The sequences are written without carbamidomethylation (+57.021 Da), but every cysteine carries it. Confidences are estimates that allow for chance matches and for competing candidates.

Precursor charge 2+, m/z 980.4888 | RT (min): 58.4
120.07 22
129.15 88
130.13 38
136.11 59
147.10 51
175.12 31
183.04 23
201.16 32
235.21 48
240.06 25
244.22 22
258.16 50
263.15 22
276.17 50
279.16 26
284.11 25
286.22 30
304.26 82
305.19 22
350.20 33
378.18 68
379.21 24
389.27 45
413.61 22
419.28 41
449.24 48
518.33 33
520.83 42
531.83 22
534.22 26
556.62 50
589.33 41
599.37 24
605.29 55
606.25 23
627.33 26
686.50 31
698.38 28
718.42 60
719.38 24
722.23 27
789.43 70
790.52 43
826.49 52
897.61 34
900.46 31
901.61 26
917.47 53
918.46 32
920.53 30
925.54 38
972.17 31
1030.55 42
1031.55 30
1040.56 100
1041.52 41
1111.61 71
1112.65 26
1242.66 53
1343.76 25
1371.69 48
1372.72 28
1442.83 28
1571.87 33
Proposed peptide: VRELEAQVDAMEAELEK
Certainty: 0.99
PTMs: none | Precursor mass error: +0.6 ppm | Explained intensity: 45% | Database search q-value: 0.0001 | Protein: Tropomyosin (A0A913Y901) | Location: 204-220 | Observed mass: 1958.963 Da
Annotation:
b(9)+	1040.56
y(1)-H2O+	129.15
b(10)+	1111.61
y(6)+	718.42
b(11)+	1242.66
b(7)+	826.49
y(1)+	147.10
y(2)+	276.17
b(12)+	1371.69
y(3)+	389.27
b(9)++	520.83
b(9)+ isotope	1041.52
y(5)+	589.33
b(8)+	925.54
y(4)+	518.33
b(14)+	1571.87
b(12)++	686.50
y(8)+	920.53
b(13)+	1442.83
b(12)+ isotope	1372.72
b(6)+	698.38
b(5)+	627.33
b(10)+ isotope	1112.65
a(12)+	1343.76
y(6)+ isotope	719.38
a(5)+	599.37

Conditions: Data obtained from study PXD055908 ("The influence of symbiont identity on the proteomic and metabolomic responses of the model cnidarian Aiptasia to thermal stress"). Sample from Exaiptasia diaphana. Host fraction separated from symbionts by centrifugation, freeze-dried; proteins from metabolite-extraction pellet by filter-aided prep (SDC, reduction, alkylation, trypsin), C18 desalting; nanoLC C18 gradient, Orbitrap Fusion Lumos DDA top-20 HCD, ion-trap MS2. Experimental condition: material: host tissue fraction (symbionts removed). Proteolytic enzyme: trypsin. Instrument and fragmentation method: Orbitrap Fusion Lumos, HCD. Low-resolution MS/MS; allow 0.5 m/z on fragment masses.